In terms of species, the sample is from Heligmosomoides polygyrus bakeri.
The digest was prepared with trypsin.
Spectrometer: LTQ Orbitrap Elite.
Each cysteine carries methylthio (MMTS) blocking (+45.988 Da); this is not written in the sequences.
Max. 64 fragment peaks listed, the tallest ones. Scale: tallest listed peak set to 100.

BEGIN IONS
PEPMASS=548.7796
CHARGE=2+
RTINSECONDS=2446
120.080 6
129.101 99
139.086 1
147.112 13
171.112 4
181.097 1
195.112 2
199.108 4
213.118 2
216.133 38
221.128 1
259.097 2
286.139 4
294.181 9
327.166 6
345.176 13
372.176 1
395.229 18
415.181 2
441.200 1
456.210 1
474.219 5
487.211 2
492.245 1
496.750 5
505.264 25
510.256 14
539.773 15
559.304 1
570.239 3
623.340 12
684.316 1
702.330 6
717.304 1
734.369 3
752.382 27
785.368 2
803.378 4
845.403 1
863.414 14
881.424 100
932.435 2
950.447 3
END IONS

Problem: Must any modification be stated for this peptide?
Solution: No modifications to list.

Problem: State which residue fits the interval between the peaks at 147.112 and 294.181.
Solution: Gap 147.069: phenylalanine (F), residue mass 147.068.

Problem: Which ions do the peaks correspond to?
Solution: 881.424 y7 | 129.101 y1-H2O | 216.133 b2 | 752.382 y6 | 505.264 y8^2 | 395.229 y3 | 539.773 prec-H2O^2 | 510.256 y4 | 863.414 y7-H2O | 147.112 y1 | 345.176 b3 | 623.340 y5 | 294.181 y2 | 327.166 b3-H2O | 702.330 b6 | 120.080 immonium F | 496.750 y8-NH3^2 | 474.219 b4 | 199.108 b2-NH3 | 803.378 b7 | 950.447 b8 | 734.369 y6-H2O | 785.368 b7-H2O | 932.435 b8-H2O | 456.210 b4-H2O | 492.245 y4-H2O | 684.316 b6-H2O | 372.176 internal EEI

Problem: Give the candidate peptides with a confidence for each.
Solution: SKEEIDTFK - high, 99%

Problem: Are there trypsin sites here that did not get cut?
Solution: 1, located after K2.